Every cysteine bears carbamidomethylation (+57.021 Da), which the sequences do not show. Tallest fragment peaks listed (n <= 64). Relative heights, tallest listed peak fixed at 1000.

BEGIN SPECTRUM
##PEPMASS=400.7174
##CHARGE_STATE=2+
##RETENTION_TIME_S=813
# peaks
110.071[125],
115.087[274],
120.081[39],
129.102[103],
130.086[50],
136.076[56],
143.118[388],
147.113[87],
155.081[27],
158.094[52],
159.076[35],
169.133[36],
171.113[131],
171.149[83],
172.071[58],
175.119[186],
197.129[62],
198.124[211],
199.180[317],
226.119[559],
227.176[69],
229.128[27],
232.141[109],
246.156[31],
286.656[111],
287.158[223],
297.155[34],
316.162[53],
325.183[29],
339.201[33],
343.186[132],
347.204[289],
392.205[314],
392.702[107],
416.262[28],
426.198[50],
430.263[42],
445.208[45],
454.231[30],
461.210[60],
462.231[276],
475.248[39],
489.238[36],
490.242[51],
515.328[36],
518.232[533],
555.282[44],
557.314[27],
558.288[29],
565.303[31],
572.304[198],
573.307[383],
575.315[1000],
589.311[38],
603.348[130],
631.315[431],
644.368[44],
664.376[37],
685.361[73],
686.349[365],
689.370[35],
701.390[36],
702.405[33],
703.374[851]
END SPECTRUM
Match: PQLDTAR
Match probability: 0.99
Mods: none
Molecular formula: C33H57N11O12
Share of listed intensity explained: 48%
Bond coverage: 6 of 6
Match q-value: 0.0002
Taxon: Mus musculus
Measured neutral mass: 799.420 Da
Termini: one end was not made by the enzyme
Peak labels:
| m/z | ion |
|---|---|
| 158.094 | y1-NH3 |
| 175.119 | y1 |
| 198.124 | a2 |
| 226.119 | b2 |
| 229.128 | y2-NH3 |
| 246.156 | y2 |
| 339.201 | b3 |
| 343.186 | y6-H2O^2+ |
| 347.204 | y3 |
| 392.205 | parent-NH3^2+ |
| 445.208 | y4-NH3 |
| 454.231 | b4 |
| 462.231 | y4 |
| 555.282 | b5 |
| 558.288 | y5-NH3 |
| 575.315 | y5 |
| 685.361 | y6-H2O |
| 686.349 | y6-NH3 |
| 703.374 | y6 |

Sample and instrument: Material from Mus musculus was analysed. Conditions of this sample: material: primary myoblasts; genotype: floxed control (Tnf flox); time: 2 days differentiation; extract: cytoplasmic protein fraction. Digestion was done with trypsin. The instrument in this experiment was Orbitrap Exploris 480; ions were fragmented by HCD.